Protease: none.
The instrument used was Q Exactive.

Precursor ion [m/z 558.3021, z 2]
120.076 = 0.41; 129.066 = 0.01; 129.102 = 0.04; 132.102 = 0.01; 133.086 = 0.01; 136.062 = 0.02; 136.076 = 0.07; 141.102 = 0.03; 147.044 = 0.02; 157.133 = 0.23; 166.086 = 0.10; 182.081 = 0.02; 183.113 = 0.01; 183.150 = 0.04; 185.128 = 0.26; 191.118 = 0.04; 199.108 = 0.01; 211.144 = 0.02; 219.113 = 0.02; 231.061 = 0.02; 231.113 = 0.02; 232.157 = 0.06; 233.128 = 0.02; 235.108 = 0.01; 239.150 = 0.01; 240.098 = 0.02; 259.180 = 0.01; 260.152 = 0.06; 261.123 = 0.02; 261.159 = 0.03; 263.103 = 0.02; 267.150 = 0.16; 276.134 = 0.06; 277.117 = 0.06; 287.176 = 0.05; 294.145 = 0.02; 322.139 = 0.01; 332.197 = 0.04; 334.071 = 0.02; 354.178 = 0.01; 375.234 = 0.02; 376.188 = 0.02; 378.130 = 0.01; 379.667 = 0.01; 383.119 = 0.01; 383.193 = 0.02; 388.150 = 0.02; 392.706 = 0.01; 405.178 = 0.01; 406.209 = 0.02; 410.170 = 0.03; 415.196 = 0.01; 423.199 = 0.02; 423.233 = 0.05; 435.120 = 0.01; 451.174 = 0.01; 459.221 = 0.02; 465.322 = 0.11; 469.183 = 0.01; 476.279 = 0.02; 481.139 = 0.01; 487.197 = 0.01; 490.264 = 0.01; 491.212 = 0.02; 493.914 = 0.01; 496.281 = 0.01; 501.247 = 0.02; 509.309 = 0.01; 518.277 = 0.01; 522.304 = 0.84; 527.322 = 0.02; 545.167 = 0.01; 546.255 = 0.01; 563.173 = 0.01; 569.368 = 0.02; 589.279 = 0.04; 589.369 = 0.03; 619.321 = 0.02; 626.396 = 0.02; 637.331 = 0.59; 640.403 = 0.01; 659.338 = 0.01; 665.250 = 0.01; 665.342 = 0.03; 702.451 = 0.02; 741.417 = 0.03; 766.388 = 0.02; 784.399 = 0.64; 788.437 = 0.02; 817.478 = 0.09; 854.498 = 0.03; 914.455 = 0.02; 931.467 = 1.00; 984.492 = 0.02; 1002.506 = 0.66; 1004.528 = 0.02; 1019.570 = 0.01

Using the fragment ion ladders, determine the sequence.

The precursor's neutral mass is 1114.590 Da, given m/z 558.3021 and charge 2+.

From a start of water plus a proton (19.018), the y ions read from the C-terminal end:
y1 166.086: +147.068 = F
y3 423.233: +257.147 = a mass that would fit E + K, or R + T
y4 522.304: +99.071 = V
y5 637.331: +115.027 = D
y6 784.399: +147.068 = F
y7 931.467: +147.068 = F
y8 1002.506: +71.039 = A
Intact peptide (MH+) less the final y ion: 113.09 = L/I

From the N-terminus, the b series, with one proton (1.007) as its origin:
b2 185.128: +184.121 = a mass that would fit A + L/I
b3 332.197: +147.069 = F

What the steps support is LAFFDV[257.147]F; they leave the rest open. Read L as L or I.

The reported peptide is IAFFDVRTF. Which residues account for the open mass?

RT accounts for the 257.147 gap (calc. 257.149).
Total: 1114.581 Da calculated, 1114.590 Da from the precursor.

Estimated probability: 99%
Matched peaks: a(2) at 157.133; y(1) at 166.086; b(2) at 185.128; internal AF-CO at 191.118; internal AF at 219.113; internal FD-CO at 235.108; internal FD at 263.103; b(3) at 332.197; y(6)++ at 392.706; y(3)-NH3 at 406.209; internal FFD at 410.170; y(3) at 423.233; y(4) at 522.304; y(5)-H2O at 619.321; y(5) at 637.331; y(6)-H2O at 766.388; y(6) at 784.399; y(7) at 931.467; y(8)-H2O at 984.492; y(8) at 1002.506